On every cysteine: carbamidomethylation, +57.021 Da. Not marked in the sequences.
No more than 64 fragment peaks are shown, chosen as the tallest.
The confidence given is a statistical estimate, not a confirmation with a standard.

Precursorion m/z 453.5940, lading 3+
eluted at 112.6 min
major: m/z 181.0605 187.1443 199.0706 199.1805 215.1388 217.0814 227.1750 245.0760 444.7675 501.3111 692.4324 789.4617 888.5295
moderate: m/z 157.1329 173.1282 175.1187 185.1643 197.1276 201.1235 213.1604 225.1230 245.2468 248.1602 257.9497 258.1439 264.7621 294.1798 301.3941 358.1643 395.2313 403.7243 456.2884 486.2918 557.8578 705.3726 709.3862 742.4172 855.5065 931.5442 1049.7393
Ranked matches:
1. DEIIVFRPLEK, very strong, 99%
Theoretical neutral mass: 1357.7606 Da
Share of listed intensity explained: 55%
Bond coverage: 5 of 10
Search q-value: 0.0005
Source protein: ATP-dependent Clp protease (clpC, O67325)
Location: 698-708
Measured neutral mass: 1357.760 Da
Assignments: 486.2918: y(4), 789.4617: y(6), 395.2313: y(6)(2+), 888.5295: y(7), 444.7675: y(7)(2+), 501.3111: y(8)(2+), 557.8578: y(9)(2+), 245.0760: b(2), 358.1643: b(3), 258.1439: y(2)-H2O, 217.0814: a(2), 185.1643: int IV-CO, 199.1805: int II-CO, 213.1604: int IV, 227.1750: int II

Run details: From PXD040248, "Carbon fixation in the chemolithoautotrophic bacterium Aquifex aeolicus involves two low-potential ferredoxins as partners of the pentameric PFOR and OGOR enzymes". Organism: Aquifex aeolicus. The enzyme used for digestion was trypsin. Instrument: Q Exactive, HCD.